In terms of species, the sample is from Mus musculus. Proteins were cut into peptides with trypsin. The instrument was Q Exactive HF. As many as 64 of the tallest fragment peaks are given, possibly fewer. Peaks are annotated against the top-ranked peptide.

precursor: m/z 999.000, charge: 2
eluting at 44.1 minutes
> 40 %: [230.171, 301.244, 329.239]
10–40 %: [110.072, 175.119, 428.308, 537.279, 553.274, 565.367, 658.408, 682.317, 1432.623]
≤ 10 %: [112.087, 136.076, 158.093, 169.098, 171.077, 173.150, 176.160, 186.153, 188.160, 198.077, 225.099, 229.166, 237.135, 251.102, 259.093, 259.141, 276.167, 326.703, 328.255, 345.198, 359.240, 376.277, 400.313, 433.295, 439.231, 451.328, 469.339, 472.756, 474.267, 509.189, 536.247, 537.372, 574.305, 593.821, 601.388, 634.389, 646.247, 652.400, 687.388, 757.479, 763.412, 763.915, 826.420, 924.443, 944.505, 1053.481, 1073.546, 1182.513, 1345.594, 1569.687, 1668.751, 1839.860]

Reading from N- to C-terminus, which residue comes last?
Arginine, symbol R.

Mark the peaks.
y1 = 175.119 | y2 = 276.167 | y3 = 439.231 | y4 = 553.274 | y5 = 682.317 | y7 = 924.443 | y8 = 1053.481 | y10 = 1345.594 | y11 = 1432.623 | y12 = 1569.687 | y13 = 1668.751 | b1 = 329.239 | b2 = 428.308 | b3 = 565.367 | b4 = 652.400 | b6 = 944.505 | b7 = 1073.546 | b7²⁺ = 537.279 | b8²⁺ = 593.821 | y1-NH3 = 158.093 | y2-NH3 = 259.141 | y4-NH3 = 536.247 | b4-H2O = 634.389 | a1 = 301.244 | a2 = 400.313 | a3 = 537.372 | int(HS) = 225.099 | int(VH) = 237.135 | int(SY) = 251.102 | int(EE) = 259.093 | int(SYEE) = 509.189 | immonium H = 110.072 | immonium R-NH3 = 112.087 | immonium Y = 136.076 | whole tag = 230.171

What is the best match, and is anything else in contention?
1. [+229.1629]-VVHSYEELEENYTR, confident, 99%

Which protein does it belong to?
Pyruvate carboxylase, mitochondrial (Pc, Q05920), residues 206 to 219 (shared; other genes: 1).